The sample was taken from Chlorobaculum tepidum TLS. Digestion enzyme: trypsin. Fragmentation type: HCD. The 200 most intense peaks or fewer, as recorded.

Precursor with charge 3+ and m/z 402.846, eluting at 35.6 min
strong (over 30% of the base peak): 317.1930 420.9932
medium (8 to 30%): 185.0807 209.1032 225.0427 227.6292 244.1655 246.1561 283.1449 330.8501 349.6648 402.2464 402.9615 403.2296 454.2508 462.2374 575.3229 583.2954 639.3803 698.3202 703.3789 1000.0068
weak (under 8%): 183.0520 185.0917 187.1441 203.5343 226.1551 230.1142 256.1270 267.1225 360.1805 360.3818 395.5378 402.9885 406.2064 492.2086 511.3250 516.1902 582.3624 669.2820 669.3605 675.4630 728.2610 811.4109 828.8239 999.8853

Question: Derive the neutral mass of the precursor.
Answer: Subtract 1.00728 from the m/z and multiply the result by 3: 1205.516 Da.

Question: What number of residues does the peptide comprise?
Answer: 10 residues in total.

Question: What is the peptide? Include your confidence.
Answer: M[+15.9949]M[+15.9949]TLDEHAAR
Certainty: very high

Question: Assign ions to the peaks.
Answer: 317.1930 [y3], 698.3202 [y6], 283.1449 [y5-H2O^2], 583.2954 [y5], 246.1561 [y2], 227.6292 [y4^2], 454.2508 [y4], 349.6648 [y6^2], 406.2064 [y7^2], 811.4109 [y7]